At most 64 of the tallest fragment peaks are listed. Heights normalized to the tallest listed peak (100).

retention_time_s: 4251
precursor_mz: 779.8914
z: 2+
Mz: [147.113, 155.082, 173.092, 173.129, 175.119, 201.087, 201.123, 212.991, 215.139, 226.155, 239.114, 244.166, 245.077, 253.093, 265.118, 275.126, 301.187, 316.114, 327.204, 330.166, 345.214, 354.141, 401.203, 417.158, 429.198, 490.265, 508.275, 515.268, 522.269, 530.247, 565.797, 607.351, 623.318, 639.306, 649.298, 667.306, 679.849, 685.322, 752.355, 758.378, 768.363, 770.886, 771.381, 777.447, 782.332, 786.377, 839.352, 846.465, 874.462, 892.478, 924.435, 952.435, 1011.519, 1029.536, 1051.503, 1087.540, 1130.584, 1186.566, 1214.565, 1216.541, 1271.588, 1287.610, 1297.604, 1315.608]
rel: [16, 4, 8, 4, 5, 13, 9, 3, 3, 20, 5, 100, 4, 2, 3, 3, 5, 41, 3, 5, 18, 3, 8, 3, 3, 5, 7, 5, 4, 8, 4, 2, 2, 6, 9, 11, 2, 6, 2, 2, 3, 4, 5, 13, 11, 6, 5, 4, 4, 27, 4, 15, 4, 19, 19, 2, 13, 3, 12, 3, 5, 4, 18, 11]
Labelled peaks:
m/z 147.113: y1 +K
m/z 244.166: y2 +P
m/z 345.214: y3 +T
m/z 508.275: y4 +Y
m/z 607.351: y5 +V
m/z 777.447: y7 +GI
m/z 892.478: y8 +N[Deamidated]
m/z 1029.536: y9 +H
m/z 515.268: y9++
m/z 1130.584: y10 +T
m/z 565.797: y10++
m/z 679.849: y12++ +DI
m/z 201.087: b2 +AE
m/z 316.114: b3 +D
m/z 429.198: b4 +I
m/z 530.247: b5 +T
m/z 667.306: b6 +H
m/z 782.332: b7 +N[Deamidated]
m/z 839.352: b8 +G
m/z 952.435: b9 +I
m/z 1051.503: b10 +V
m/z 1214.565: b11 +Y
m/z 1315.608: b12 +T
m/z 226.155: y2-H2O
m/z 327.204: y3-H2O
m/z 490.265: y4-H2O
m/z 874.462: y8-H2O
m/z 1011.519: y9-H2O
m/z 649.298: b6-H2O
m/z 1297.604: b12-H2O
m/z 173.092: a2
m/z 401.203: a4
m/z 639.306: a6
m/z 1186.566: a11
m/z 770.886: precursor-H2O++
m/z 771.381: precursor-NH3++
m/z 215.139: IT internal
m/z 239.114: TH internal
m/z 245.077: ED internal
m/z 253.093: HN[Deamidated] internal
m/z 265.118: YT internal
m/z 330.166: DIT internal
m/z 354.141: THN[Deamidated] internal
Call: AEDITHN[Deamidated]GIVYTPK (prob. 0.99)
PTMs: deamidation on N7
Share of listed intensity explained: 85%
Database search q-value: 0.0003

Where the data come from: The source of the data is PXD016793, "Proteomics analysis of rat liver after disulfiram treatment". Derived from Rattus norvegicus. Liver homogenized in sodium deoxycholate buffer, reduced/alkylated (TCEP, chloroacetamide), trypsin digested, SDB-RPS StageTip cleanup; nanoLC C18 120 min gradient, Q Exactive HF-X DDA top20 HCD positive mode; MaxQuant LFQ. Sample conditions: strain: Sprague-Dawley; material: liver; treatment: none (standard diet alone); dose: 0 mg/kg body weight; medium: standard diet; time: 12 weeks. For digestion, trypsin was used. Tandem mass spectra were obtained by HCD.